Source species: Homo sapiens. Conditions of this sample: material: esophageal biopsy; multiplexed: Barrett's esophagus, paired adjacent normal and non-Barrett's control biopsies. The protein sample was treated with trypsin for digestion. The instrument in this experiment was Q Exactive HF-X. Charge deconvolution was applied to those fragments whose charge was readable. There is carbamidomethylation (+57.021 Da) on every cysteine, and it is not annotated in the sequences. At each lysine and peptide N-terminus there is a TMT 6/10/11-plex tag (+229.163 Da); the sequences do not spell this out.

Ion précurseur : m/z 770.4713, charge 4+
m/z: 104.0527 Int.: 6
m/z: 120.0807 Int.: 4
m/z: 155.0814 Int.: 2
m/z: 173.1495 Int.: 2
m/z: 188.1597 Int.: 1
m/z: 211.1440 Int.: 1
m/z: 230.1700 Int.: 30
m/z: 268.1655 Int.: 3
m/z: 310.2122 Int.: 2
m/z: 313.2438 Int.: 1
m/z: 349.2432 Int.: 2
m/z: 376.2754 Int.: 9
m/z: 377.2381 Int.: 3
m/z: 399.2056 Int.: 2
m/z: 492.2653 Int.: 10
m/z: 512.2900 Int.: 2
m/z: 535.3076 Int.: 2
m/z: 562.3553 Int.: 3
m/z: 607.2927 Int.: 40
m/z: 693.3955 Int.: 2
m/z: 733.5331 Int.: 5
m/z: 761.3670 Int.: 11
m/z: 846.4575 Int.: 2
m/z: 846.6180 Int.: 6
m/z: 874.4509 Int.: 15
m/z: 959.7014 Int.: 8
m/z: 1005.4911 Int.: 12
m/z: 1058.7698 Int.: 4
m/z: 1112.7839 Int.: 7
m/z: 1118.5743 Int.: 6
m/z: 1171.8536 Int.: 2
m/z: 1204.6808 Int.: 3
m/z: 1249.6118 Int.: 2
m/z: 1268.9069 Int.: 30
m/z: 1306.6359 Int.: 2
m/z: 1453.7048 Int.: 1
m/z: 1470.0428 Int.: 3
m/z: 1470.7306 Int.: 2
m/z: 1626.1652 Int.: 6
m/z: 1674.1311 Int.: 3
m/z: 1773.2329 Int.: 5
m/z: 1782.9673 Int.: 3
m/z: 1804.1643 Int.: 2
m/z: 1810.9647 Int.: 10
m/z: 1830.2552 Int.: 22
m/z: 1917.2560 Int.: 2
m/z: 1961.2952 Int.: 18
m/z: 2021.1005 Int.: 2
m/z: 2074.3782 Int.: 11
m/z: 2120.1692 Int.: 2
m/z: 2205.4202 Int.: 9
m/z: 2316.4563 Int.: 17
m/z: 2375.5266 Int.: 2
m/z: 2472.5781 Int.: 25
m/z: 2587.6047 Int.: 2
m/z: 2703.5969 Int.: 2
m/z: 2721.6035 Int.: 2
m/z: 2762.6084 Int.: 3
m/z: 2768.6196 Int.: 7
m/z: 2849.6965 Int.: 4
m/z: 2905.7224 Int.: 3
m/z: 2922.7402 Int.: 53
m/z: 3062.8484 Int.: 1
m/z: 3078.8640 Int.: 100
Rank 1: FDDPGLMLMGFKPLVLLKK
Probability: 99%
Modified residues: only the fixed ones | Monoisotopic mass: 3077.8561 Da | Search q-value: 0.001 | Protein: X-ray repair cross-complementing protein 6 (XRCC6, P12956) | Measured neutral mass: 3077.856 Da
Peaks accounted for:
- precursor, 3078.86
- b_3, 607.29
- cleaved tag, 230.17
- y_7, 1268.91
- y_16, 2472.58
- y_10, 1830.26
- y_11, 1961.30
- b_6, 874.45
- b_7, 1005.49
- y_12, 2074.38
- b_5, 761.37
- b_2, 492.27
- b_12, 1810.96
- y_13, 2205.42
- y_1, 376.28
- y_4, 959.70
- imm. M, 104.05
- y_8, 1626.17
- b_8, 1118.57
- y_3, 846.62
- y_9, 1773.23
- y_2, 733.53
- y_5, 1058.77
- imm. F, 120.08
- a_12, 1782.97
- internal-PGL, 268.17
- b_1, 377.24
- internal-GFK, 562.36
- internal-PGLM, 399.21
- a_6, 846.46
- y_15, 2375.53
- y_17, 2587.60
- b_18, 2703.60
- b_9, 1249.61
- internal-MGFK, 693.40
- b_10, 1306.64
- internal-PG, 155.08
- a_1, 349.24
- y_6, 1171.85
- internal-PGLML, 512.29
- b_15, 2120.17
- b_14, 2021.10
- internal-PLV, 310.21
- internal-PL, 211.14
- b_11, 1453.70